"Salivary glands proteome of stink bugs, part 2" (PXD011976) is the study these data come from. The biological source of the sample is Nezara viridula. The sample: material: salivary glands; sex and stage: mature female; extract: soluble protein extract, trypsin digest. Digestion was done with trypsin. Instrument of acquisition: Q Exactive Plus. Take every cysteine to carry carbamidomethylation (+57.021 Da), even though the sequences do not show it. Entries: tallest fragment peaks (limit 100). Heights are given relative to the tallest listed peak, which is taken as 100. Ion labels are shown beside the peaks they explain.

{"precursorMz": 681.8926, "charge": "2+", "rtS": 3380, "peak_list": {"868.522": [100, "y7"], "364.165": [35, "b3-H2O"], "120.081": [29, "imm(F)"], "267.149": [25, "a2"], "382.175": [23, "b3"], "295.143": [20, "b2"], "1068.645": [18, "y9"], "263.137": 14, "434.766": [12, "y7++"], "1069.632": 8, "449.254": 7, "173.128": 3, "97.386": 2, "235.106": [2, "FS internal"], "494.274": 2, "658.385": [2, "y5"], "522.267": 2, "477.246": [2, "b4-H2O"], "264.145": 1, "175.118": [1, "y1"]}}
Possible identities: {"FFSIPIEQIIR": "99%"}
Chemical formula: C66H103N15O16; Calculated mass: 1361.7707 Da; Precursor mass error: -0.1 ppm; Matched intensity: 87%; Bond coverage: 5 of 10; Source protein: Inter-alpha-trypsin inhibitor heavy chain H4-like (NEZAVI_LOCUS9453, A0A9P0HD59); Residues: 544-554; Protein's organism: Nezara viridula; Measured neutral mass: 1361.771 Da